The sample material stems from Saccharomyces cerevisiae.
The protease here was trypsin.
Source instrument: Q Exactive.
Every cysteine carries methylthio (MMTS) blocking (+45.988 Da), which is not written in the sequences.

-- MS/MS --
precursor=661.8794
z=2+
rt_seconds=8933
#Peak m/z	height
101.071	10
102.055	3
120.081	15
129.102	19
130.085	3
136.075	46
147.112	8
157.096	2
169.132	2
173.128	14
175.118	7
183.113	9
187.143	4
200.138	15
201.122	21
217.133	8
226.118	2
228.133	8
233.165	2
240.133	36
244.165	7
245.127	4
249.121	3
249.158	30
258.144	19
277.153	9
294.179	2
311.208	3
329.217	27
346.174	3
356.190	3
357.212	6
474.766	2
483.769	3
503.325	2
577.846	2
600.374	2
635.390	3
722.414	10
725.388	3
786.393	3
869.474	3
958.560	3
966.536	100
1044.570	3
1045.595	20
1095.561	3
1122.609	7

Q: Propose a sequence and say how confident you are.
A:
* VTGVPFSYLLAR, probability 0.99

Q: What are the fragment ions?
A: 120.08 = imm F; 129.10 = int. GV-CO; 136.08 = imm Y; 157.10 = int. GV; 173.13 = a2; 175.12 = y1; 183.11 = b2-H2O; 201.12 = b2; 217.13 = int. PF-CO; 240.13 = b3-H2O; 245.13 = int. PF; 249.16 = int. YL-CO; 258.14 = b3; 277.15 = int. YL; 329.22 = a4; 357.21 = b4; 474.77 = y8-H2O^2; 483.77 = y8^2; 635.39 = y5; 722.41 = y6; 869.47 = y7; 966.54 = y8; 1122.61 = y10

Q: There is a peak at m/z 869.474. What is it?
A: The peak at m/z 869.474 belongs to y7, i.e. the last 7 residues (FSYLLAR), charge 1+.

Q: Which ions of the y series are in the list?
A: y1, y5, y6, y7, y8 and y10.

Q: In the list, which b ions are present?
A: b2, b3 and b4.